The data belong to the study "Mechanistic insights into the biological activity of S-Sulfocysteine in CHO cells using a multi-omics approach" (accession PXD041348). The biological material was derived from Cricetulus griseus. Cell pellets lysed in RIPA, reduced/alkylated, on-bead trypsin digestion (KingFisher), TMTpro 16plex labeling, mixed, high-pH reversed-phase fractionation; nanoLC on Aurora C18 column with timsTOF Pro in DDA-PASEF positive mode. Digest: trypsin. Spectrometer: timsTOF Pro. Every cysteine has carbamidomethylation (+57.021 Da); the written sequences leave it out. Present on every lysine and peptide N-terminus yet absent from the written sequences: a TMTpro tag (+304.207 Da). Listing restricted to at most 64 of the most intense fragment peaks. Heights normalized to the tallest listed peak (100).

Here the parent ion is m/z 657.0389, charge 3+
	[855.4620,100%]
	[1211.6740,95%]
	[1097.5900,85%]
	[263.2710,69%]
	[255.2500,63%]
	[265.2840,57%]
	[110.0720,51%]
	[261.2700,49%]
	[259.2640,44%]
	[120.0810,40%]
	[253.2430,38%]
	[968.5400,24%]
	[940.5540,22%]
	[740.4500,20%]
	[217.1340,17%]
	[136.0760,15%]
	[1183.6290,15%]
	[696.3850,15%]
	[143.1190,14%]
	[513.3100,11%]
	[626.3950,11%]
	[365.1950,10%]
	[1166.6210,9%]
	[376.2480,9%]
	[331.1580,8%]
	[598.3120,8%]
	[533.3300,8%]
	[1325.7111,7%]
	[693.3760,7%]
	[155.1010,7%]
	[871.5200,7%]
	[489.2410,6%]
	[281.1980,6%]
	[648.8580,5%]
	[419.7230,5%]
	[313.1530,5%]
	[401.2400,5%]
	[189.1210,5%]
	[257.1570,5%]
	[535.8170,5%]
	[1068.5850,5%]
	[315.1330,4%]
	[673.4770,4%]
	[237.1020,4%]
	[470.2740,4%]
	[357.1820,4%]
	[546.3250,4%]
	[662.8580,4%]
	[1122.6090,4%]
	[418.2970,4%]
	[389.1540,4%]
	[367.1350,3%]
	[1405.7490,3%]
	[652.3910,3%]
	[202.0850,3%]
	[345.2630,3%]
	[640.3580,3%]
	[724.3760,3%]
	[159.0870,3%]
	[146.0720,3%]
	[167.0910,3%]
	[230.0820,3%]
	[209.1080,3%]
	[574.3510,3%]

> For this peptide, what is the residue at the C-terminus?
L/I = leucine or isoleucine.

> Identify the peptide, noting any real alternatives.
AHLNDIENIVPFLGI, 99%

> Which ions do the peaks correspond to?
189.1210: y2+
546.3250: y5+
376.2480: b1+
513.3100: b2+
257.1570: b2++
626.3950: b3+
740.4500: b4+
855.4620: b5+
968.5400: b6+
1097.5900: b7+
662.8580: b9++
1211.6740: y11-H2O+
1325.7111: y12-H2O+
419.7230: b5-NH3++
1405.7490: b10-H2O+
110.0720: immonium H
120.0810: immonium F

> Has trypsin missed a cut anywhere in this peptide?
Count: 0.

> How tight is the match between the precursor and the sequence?
Since the calculated m/z is 657.0408, the error works out to -2.9 ppm.